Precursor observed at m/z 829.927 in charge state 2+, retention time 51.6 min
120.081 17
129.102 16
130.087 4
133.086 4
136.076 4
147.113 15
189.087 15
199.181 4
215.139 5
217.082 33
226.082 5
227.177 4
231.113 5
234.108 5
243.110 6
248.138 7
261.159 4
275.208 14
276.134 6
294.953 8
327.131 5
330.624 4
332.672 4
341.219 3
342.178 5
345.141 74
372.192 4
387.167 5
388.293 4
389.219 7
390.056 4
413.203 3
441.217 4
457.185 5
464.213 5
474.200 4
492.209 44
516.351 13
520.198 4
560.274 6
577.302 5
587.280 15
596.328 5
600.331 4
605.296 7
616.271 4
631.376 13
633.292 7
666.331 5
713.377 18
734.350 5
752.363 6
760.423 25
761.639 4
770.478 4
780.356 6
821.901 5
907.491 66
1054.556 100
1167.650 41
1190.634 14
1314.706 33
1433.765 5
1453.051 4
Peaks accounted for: {"immonium F": 120.081, "y1-H2O": 129.102, "y1-NH3": 130.087, "y1": 147.113, "a2": 189.087, "b2": 217.082, "internal QF-CO": 248.138, "internal FL": 261.159, "y2": 275.208, "internal QF": 276.134, "b3-H2O": 327.131, "b3": 345.141, "y3": 388.293, "internal QFL": 389.219, "a4": 464.213, "b4-H2O": 474.200, "b4": 492.209, "y4": 516.351, "a5": 577.302, "b5-H2O": 587.280, "b5": 605.296, "y5": 631.376, "y11-NH3++": 713.377, "b6-H2O": 734.350, "b6": 752.363, "y6": 760.423, "y7": 907.491, "y8": 1054.556, "y9": 1167.650, "y10": 1314.706}
Interpretation: SEQFLFFEDQLKK
Confidence: 0.99
Modified residues: none; Molecular formula: C78H115N17O23; Theoretical neutral mass: 1657.8352 Da; Share of listed intensity explained: 79%; Bond coverage: 11 of 12; Order taken from the database: S1-E2

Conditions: The sample was sourced from Homo sapiens. Fragmentation type: HCD.